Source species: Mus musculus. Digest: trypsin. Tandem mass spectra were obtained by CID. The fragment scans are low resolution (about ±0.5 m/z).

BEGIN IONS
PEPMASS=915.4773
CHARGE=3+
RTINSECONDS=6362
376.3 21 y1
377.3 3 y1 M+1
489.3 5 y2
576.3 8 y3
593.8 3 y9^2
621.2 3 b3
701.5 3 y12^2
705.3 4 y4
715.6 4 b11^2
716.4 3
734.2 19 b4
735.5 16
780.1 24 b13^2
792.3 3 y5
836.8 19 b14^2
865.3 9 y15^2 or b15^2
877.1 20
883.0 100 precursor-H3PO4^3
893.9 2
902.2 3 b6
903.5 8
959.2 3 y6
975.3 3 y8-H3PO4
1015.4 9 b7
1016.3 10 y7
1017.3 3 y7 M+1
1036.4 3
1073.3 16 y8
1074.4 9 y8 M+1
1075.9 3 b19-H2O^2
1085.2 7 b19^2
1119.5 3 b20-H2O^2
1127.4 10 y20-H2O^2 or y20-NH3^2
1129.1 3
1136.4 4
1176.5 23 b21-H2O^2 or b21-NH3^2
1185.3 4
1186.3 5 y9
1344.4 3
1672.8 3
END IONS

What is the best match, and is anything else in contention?
[TMT6plex]-DEFLPALSLQSGALGGS[Phospho]SESLK[TMT6plex]
Certainty: 85%
Could also be: [TMT6plex]-DEFLPALSLQSGALGGSS[Phospho]ESLK[TMT6plex] [10%]
The fragments leave the site open.

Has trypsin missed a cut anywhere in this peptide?
No missed sites.